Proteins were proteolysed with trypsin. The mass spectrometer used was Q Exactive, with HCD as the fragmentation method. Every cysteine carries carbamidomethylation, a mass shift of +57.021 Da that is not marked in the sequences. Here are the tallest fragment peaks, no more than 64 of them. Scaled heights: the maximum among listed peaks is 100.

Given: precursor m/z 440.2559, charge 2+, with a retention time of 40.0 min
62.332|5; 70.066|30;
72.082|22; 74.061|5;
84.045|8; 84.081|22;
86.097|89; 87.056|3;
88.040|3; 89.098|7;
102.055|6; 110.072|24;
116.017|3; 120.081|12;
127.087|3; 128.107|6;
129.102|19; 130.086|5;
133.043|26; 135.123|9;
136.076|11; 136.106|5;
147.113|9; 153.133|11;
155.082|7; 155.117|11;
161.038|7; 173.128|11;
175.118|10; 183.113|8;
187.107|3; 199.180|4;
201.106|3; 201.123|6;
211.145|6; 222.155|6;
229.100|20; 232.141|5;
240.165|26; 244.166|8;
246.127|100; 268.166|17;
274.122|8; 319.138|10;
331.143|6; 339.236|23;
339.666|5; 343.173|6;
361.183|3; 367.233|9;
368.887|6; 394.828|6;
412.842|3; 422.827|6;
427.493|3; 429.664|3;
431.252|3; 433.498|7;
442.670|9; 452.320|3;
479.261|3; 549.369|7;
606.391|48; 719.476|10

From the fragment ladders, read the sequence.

The precursor ion (m/z 440.2559, charge 2+) has a neutral mass of 878.497 Da.

The y ions, taken from the C-terminus, build up from water plus a proton (19.018):
y1 153.133: +134.115 = K(+6.02)
y2 240.165: +87.032 = S
y3 339.236: +99.071 = V
y4 452.320: +113.084 = L/I
y5 549.369: +97.049 = P
y6 606.391: +57.022 = G
y7 719.476: +113.085 = L/I
The whole peptide (MH+) lies 160.03 above the last y ion, matching C(+57.02)

b ladder (N-terminus first), start = proton (1.007):
b2 274.122: +273.115 = a gap that could be C(+57.02) + L/I, or S + W
b3 331.143: +57.021 = G

The match is the peptide CLGPLVSK[Label:13C(6)]. Its calculated mass is 878.499 Da. Telling L from I takes more than these masses.

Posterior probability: 99%
Peak labels:
70.066 Imm-P
72.082 Imm-V
86.097 Imm-L/I
127.087 internal GP-28
133.043 a1
135.123 y1-18
136.106 y1-17
153.133 y1
155.082 internal GP
187.107 internal VS
211.145 internal PL
222.155 y2-18
240.165 y2
246.127 a2
268.166 internal LGP
274.122 b2
331.143 b3
339.236 y3
367.233 internal GPLV
431.252 p-18^2
452.320 y4
549.369 y5
606.391 y6
719.476 y7